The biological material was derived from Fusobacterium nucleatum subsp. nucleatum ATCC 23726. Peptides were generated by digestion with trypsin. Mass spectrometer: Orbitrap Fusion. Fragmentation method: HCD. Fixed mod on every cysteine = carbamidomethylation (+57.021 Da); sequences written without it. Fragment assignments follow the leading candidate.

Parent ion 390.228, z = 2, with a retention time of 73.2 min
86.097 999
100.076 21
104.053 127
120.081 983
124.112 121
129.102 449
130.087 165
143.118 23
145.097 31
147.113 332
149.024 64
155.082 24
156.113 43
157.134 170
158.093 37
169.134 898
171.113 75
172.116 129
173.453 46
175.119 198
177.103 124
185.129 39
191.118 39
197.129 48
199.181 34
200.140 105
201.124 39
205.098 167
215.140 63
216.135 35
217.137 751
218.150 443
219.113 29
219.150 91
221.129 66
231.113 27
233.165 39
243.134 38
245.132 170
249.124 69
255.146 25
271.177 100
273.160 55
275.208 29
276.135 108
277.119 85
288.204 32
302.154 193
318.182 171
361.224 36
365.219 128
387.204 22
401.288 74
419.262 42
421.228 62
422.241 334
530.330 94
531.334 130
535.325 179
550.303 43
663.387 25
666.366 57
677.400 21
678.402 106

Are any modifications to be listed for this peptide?
No, none to report.

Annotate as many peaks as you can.
147.113 = y1 +K; 218.150 = y2 +A; 365.219 = y3 +F; 422.241 = y4 +G; 535.325 = y5 +I; 666.366 = y6 +M; 245.132 = b2 +IM; 129.102 = y1-H2O; 130.087 = y1-NH3; 200.140 = y2-H2O; 201.124 = y2-NH3; 217.137 = a2; 143.118 = int(IG-CO); 171.113 = int(IG); 177.103 = int(GF-CO); 191.118 = int(FA-CO); 205.098 = int(GF); 219.113 = int(FA); 276.135 = int(GFA); 302.154 = int(MIG); 318.182 = int(IGF); 86.097 = immonium L/I; 104.053 = immonium M; 120.081 = immonium F

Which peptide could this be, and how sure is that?
IMIGFAK (confident, 99%)

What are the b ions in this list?
b2.

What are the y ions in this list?
y1, y2, y3, y4, y5 and y6.